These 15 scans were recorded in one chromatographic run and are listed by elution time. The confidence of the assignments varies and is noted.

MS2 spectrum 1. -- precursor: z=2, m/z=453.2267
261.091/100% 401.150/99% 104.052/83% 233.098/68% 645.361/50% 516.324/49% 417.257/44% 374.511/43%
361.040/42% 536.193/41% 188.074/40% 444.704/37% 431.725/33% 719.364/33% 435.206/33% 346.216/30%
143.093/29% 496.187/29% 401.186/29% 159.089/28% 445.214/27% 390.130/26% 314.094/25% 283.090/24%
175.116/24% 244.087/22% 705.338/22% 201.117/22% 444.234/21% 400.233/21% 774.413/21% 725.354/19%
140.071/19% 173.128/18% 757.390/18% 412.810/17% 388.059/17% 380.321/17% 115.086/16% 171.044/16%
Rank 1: MEEVAK[+43.0058]R
Estimated probability: 90%
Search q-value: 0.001; Precursor neutral mass: 904.439 Da
Fragment assignments:
175.116	y_1
346.216	y_2
417.257	y_3
516.324	y_4
645.361	y_5
774.413	y_6
261.091	b_2
390.130	b_3
400.233	y_3-NH3
757.390	y_6-NH3
233.098	a_2
104.052	M immonium

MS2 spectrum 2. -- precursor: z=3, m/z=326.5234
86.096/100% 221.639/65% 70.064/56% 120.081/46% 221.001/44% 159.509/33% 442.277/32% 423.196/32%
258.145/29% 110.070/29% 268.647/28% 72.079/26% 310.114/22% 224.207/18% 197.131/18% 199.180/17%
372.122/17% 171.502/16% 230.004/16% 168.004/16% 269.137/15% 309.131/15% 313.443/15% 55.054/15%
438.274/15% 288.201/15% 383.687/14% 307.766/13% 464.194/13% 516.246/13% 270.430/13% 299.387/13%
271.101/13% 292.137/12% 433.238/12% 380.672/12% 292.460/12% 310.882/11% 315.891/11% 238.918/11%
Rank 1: no confident match
Precursor neutral mass: 976.548 Da

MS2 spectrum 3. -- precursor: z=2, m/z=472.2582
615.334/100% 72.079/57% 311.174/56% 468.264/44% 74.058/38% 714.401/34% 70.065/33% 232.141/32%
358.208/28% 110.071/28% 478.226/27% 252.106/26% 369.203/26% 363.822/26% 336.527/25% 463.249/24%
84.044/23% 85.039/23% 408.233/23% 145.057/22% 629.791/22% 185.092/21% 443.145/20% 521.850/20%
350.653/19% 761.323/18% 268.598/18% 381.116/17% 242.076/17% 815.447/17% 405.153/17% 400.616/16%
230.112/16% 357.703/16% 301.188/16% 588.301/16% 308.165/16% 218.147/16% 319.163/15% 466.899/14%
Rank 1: GATVFVHGR
Estimated probability: 99%
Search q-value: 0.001; Precursor neutral mass: 942.502 Da
Fragment assignments:
232.141	y_2
468.264	y_4
615.334	y_5
714.401	y_6
357.703	y_6(2+)
815.447	y_7
408.233	y_7(2+)
230.112	b_3
311.174	b_4-H2O
463.249	precursor-H2O(2+)
72.079	V immonium
110.071	H immonium

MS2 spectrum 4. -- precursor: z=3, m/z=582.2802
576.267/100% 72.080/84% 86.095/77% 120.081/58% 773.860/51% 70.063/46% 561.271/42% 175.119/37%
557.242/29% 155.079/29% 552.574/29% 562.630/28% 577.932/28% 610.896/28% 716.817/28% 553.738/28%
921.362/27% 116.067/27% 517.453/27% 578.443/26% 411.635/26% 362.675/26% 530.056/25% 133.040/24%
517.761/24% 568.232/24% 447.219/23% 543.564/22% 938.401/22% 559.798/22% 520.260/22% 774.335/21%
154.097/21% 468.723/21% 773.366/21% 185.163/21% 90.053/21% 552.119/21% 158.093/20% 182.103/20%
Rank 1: QAIC[+57.0215]GSDALFVNGSQR with a sodium ion in place of a proton (+21.982 Da); the site is not settled
Estimated probability: 35%
Precursor neutral mass: 1743.819 Da
Fragment assignments:
175.119	y_1
561.271	y_5
716.817	y_13(2+)
773.366	y_14(2+)
938.401	b_9
158.093	y_1-NH3
576.267	precursor-H2O(3+)
72.080	V immonium
86.095	L/I immonium
120.081	F immonium

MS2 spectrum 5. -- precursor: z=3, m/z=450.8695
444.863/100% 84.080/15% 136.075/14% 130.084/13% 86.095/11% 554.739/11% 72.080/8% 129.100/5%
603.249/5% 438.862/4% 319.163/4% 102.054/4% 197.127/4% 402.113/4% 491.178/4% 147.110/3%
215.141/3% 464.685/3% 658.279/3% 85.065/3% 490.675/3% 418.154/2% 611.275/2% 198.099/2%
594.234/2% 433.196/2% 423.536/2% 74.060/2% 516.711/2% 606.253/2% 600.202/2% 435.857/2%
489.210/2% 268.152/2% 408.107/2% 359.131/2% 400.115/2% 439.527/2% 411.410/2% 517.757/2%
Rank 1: no reliable match
Precursor neutral mass: 1349.587 Da

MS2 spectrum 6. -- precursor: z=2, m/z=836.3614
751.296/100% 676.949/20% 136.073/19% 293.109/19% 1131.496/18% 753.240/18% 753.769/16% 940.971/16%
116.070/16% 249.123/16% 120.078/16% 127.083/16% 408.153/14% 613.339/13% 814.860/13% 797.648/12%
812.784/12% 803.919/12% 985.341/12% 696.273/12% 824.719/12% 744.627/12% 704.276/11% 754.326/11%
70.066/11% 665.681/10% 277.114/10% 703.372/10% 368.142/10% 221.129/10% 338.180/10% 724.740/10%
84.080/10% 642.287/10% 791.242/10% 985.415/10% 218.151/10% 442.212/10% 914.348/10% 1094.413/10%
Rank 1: TFEYTFEETGEYR
Estimated probability: 65%
Precursor neutral mass: 1670.708 Da
Fragment assignments:
338.180	y_2
754.326	y_6
1131.496	y_9
249.123	b_2
642.287	b_5
221.129	a_2
120.078	F immonium
136.073	Y immonium

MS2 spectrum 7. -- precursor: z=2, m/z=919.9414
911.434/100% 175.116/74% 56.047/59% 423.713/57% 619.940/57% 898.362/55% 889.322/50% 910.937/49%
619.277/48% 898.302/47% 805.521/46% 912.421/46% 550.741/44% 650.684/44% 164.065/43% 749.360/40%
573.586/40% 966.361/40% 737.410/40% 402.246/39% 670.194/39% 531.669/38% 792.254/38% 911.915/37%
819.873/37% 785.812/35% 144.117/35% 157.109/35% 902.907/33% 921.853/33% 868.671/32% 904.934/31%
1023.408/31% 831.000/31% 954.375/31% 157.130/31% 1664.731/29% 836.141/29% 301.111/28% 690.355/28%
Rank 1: no confident match
Precursor neutral mass: 1837.868 Da

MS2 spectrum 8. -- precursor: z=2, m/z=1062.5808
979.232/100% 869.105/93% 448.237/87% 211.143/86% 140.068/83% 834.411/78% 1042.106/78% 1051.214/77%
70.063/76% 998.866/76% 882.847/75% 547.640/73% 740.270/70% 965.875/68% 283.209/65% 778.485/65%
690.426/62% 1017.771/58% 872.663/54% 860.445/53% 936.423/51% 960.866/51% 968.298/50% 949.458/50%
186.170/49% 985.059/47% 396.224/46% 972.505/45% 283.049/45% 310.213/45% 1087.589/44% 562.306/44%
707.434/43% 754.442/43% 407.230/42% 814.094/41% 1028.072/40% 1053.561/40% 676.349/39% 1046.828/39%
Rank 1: PLVVNLAASGDVKPSDITEAK
Estimated probability: 70%
Precursor neutral mass: 2123.147 Da
Fragment assignments:
448.237	y_4
676.349	y_6
860.445	y_8
1087.589	y_10
211.143	b_2
310.213	b_3
707.434	b_7
778.485	b_8
690.426	b_7-NH3
1053.561	precursor-H2O(2+)
70.063	P immonium

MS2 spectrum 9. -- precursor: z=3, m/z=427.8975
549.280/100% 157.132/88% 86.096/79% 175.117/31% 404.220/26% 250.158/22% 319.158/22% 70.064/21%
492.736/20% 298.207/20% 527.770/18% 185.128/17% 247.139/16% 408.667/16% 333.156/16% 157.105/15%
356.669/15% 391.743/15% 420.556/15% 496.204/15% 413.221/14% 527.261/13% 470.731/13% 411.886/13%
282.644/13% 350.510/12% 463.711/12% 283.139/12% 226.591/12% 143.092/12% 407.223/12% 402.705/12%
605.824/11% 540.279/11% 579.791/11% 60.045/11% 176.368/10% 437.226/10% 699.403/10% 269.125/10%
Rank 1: unidentified
Precursor neutral mass: 1280.671 Da

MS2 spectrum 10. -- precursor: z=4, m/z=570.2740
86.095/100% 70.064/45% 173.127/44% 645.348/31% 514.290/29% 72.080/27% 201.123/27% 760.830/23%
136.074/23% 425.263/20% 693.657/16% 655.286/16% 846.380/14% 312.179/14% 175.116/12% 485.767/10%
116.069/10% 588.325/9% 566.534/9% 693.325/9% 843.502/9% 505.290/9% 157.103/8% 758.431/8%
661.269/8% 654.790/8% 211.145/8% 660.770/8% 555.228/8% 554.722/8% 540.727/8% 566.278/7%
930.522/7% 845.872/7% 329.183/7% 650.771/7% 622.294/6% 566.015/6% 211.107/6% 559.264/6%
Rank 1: TVVDGEQVVDLDPDIGYLHR plus a calcium ion in place of two protons (+37.947 Da), site not determined
Estimated probability: 40%
Precursor neutral mass: 2277.067 Da
Fragment assignments:
175.116	y_1
312.179	y_2
425.263	y_3
588.325	y_4
645.348	y_5
758.431	y_6
485.767	y_8(2+)
693.325	y_18(3+)
201.123	b_2
173.127	a_2
566.015	precursor-NH3(4+)
70.064	P immonium
72.080	V immonium
86.095	L/I immonium
136.074	Y immonium
693.657	y_18(3+) M+1

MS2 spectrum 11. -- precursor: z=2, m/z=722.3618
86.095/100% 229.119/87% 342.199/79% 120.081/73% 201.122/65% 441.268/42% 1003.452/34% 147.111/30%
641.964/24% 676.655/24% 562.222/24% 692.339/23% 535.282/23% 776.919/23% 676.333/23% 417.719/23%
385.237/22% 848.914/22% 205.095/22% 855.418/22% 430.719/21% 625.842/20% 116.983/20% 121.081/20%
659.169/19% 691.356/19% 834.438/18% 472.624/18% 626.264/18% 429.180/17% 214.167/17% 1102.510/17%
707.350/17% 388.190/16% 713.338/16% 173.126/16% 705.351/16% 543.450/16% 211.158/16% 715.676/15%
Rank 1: DIIVEAIQHDGFS
Estimated probability: 60%
Precursor neutral mass: 1442.709 Da
Fragment assignments:
562.222	y_5
1003.452	y_9
1102.510	y_10
229.119	b_2
342.199	b_3
441.268	b_4
201.122	a_2
205.095	int(GF)
86.095	L/I immonium
120.081	F immonium

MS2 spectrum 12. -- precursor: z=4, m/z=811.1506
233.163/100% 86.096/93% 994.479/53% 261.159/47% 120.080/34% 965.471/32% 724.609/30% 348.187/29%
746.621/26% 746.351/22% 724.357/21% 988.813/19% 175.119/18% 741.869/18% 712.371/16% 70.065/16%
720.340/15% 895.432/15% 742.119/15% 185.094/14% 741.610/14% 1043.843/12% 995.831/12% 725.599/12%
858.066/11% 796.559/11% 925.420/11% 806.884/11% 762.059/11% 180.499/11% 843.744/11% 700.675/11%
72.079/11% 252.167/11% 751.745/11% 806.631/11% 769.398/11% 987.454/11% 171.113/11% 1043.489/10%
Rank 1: LFSPLLERPTNPVEVVNDGDELGGFVAYR with a calcium ion in place of two protons (+37.947 Da) (unlocalised)
Estimated probability: 40%
Precursor neutral mass: 3240.573 Da
Fragment assignments:
175.119	y_1
712.371	y_6
769.398	y_7
987.454	y_18(2+)
895.432	y_24(3+)
965.471	y_26(3+)
724.357	y_26(4+)
994.479	y_27(3+)
1043.489	y_28(3+)
261.159	b_2
348.187	b_3
233.163	a_2
806.884	precursor-NH3(4+)
171.113	int(LG)
70.065	P immonium
72.079	V immonium
86.096	L/I immonium
120.080	F immonium
724.609	y_26(4+) M+1

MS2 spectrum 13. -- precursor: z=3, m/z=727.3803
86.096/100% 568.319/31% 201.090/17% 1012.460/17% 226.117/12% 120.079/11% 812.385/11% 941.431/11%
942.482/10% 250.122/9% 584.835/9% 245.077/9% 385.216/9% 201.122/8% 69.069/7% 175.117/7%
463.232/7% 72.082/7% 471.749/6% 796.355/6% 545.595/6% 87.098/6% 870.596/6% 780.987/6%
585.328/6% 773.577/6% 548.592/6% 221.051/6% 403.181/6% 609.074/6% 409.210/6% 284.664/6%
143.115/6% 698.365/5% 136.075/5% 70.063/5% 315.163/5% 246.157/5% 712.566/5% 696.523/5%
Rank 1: NVK[+43.0058]TLLDDIIAEDEPQPAR
Estimated probability: 30%
Next best: [+43.0058]-NVKTLLDDIIAEDEPQPAR [10%]
The fragments leave the site open.
Precursor neutral mass: 2179.119 Da
Fragment assignments for the leading candidate:
175.117	y_1
246.157	y_2
568.319	y_5
284.664	y_5(2+)
812.385	y_7
941.431	y_8
1012.460	y_9
385.216	b_3
942.482	b_8
471.749	b_8(2+)
584.835	b_10(2+)
463.232	b_8-NH3(2+)
226.117	int(PQ)
245.077	int(ED)
70.063	P immonium
72.082	V immonium
86.096	L/I immonium
87.098	L/I immonium M+1

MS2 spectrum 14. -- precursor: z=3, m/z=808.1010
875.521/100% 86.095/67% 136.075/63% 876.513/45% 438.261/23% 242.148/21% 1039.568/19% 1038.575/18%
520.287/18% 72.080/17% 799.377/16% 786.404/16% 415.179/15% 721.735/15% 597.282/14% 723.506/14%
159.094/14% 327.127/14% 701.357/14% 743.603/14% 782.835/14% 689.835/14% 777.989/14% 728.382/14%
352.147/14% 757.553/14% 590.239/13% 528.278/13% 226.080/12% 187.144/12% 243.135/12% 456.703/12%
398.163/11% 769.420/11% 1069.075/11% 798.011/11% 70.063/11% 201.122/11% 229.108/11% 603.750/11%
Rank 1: GDLETVLQNTALQYPMFLVLR via the M+1 peak
Estimated probability: 50%
Precursor neutral mass: 2421.281 Da (M+1 peak)
Fragment assignments:
875.521	y_7
438.261	y_7(2+)
1038.575	y_8
415.179	b_4
728.382	b_7
597.282	b_6-H2O
201.122	int(TV)
242.148	int(LQ)
243.135	int(LE)
70.063	P immonium
72.080	V immonium
86.095	L/I immonium
136.075	Y immonium

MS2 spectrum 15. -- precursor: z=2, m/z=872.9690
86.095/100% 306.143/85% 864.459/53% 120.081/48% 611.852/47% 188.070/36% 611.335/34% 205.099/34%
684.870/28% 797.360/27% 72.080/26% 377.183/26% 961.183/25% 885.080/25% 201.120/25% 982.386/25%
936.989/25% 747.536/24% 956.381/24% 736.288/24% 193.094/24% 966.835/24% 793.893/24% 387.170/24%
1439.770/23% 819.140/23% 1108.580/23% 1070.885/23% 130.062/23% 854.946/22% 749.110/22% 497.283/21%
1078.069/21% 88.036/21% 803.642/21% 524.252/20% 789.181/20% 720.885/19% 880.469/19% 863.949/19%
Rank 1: VPVEGTPTVLDLFATW
Estimated probability: 90%
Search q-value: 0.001; Precursor neutral mass: 1743.923 Da
Fragment assignments:
205.099	y_1
306.143	y_2
377.183	y_3
524.252	y_4
880.469	b_9
1108.580	b_11
1439.770	b_14
863.949	precursor-H2O(2+)
864.459	precursor-NH3(2+)
72.080	V immonium
86.095	L/I immonium
120.081	F immonium

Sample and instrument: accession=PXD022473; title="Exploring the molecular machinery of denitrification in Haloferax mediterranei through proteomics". Source organism: Haloferax mediterranei ATCC 33500. Membrane pellet solubilised with Triton X-100, enriched by DEAE-Sepharose then Q-Sepharose; TCA precipitation, reduction, alkylation, trypsin in-solution digestion, C18 desalting; Agilent 1290 LC with AdvanceBio peptide mapping column, 6550 QTOF, positive ESI, Auto MS/MS top 20. The sample: strain: R-4 (ATCC 33500); material: membrane fraction (detergent micelles); genotype: wild type; treatment: anaerobic with 50 mM nitrate (denitrifying); time: 6 days anaerobic incubation; medium: 20% salt water with 0.5% yeast extract; extract: Triton X-100 solubilised membrane proteins; method: reversed-phase peptide LC, positive ESI QTOF, Auto MS/MS. Protease: trypsin. The peptide ions were fragmented by CID.